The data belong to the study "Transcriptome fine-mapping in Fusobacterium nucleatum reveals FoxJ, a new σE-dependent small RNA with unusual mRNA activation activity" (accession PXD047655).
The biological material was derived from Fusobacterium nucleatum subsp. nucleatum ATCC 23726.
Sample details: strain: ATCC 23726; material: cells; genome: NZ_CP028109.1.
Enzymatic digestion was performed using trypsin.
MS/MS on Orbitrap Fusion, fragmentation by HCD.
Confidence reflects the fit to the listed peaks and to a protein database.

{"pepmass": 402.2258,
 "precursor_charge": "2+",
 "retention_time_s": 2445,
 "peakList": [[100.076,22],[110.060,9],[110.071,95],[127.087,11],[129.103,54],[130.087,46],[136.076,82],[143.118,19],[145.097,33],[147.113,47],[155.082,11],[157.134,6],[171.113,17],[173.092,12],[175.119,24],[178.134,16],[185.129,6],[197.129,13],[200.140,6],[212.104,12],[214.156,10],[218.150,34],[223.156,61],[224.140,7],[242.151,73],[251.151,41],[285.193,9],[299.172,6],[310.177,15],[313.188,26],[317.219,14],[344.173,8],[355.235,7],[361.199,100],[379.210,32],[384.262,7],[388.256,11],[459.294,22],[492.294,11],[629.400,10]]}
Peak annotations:
129.103 → y1-H2O
147.113 → y1
130.087 → y1-NH3
185.129 → b2
157.134 → a2
Candidate: IAVMNAGK
Conf.: strong, 90%
Also possible: nothing close
Precursor error: -0.1 ppm
Intensity explained: 15%
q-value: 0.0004
Protein: Spermidine/putrescine import ATP-binding protein PotA (potA, Q8RI39)
Stretches of unproven order: I1-A2, V3-G7